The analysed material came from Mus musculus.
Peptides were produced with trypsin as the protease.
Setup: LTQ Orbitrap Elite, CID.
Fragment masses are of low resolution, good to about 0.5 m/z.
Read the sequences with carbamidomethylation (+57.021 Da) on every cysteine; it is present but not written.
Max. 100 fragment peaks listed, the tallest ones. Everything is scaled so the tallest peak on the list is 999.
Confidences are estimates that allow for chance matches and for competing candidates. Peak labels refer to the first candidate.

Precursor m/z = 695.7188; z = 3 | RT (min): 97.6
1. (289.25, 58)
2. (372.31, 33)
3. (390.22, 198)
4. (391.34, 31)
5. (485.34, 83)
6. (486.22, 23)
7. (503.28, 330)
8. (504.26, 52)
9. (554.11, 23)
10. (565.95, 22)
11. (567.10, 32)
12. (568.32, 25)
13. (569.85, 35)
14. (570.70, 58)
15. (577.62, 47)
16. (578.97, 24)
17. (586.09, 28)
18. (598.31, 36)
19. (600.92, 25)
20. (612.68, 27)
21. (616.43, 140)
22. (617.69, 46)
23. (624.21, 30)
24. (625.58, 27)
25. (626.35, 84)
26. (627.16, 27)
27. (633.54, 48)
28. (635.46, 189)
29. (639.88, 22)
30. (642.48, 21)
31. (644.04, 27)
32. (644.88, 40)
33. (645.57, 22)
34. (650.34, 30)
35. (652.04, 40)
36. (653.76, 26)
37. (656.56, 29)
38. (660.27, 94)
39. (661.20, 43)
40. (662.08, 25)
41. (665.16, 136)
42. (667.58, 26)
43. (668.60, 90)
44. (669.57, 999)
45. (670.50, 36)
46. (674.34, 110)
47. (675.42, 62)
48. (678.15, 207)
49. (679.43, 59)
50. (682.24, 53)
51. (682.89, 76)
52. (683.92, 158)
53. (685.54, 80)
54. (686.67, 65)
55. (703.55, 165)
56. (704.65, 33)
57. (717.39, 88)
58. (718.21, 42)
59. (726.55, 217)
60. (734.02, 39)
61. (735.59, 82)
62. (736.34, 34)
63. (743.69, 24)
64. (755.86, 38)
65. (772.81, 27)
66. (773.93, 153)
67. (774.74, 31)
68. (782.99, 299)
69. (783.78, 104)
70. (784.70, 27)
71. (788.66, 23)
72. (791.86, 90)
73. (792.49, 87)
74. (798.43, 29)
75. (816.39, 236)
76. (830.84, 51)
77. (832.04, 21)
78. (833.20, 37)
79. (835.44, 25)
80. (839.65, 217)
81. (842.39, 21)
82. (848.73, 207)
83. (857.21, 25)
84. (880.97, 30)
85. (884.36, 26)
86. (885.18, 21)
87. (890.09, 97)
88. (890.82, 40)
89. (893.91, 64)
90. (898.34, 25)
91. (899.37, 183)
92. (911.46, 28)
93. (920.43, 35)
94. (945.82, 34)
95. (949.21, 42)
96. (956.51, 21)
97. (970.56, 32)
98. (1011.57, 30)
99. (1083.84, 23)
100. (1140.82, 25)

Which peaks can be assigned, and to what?
289.25 is y2; 390.22 is y3; 503.28 is y4; 616.43 is y5; 703.55 is y6; 816.39 is y7; 660.27 is y11^2+; 668.60 is b6; 1011.57 is b9; 635.46 is b11^2+; 735.59 is b13^2+; 791.86 is b14^2+; 848.73 is b15^2+; 899.37 is b16^2+; 485.34 is y4-18; 626.35 is b11-18^2+; 726.55 is b13-18^2+; 782.99 is b14-18^2+; 839.65 is b15-18^2+; 890.09 is b16-18^2+; 391.34 is y3 isotope; 486.22 is y4-18 isotope; 504.26 is y4 isotope; 704.65 is y6 isotope

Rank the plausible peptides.
* ISVPRDVMLEELSLLTNR (very high, 99%)

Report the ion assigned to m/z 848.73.
m/z 848.73 represents b15^2+, namely the first 15 residues (ISVPRDVMLEELSLL), charge 2+.

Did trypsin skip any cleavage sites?
Yes; the enzyme missed 1, after R5.

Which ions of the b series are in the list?
b6, b9, b11, b13, b14, b15 and b16.

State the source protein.
Myozenin-1 (Myoz1, Q9JK37), residues 38 to 55.